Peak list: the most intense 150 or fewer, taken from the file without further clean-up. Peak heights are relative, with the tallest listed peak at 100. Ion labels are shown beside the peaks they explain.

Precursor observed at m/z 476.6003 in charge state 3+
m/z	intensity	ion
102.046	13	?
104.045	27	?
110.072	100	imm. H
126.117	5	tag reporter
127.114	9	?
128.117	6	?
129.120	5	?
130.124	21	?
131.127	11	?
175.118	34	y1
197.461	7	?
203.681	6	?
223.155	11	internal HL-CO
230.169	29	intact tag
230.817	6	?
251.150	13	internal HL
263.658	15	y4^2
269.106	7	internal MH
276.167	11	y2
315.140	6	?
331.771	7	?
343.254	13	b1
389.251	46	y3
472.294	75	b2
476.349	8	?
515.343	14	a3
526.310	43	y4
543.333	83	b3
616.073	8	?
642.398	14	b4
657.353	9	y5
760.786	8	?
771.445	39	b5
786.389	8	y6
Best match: [+229.1629]-IEAVEMHLTR (prob. 99%)
Chemical formula: C59[13C]4H107N16[15N]O18S
Precursor error: -1.0 ppm
Bonds covered: 9 of 9
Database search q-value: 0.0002

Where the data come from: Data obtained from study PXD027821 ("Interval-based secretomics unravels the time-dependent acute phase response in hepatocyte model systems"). In terms of species, the sample is from Homo sapiens. Sample details: material: secretome (cell culture supernatant). Proteolytic enzyme: trypsin. Data were collected on Q Exactive.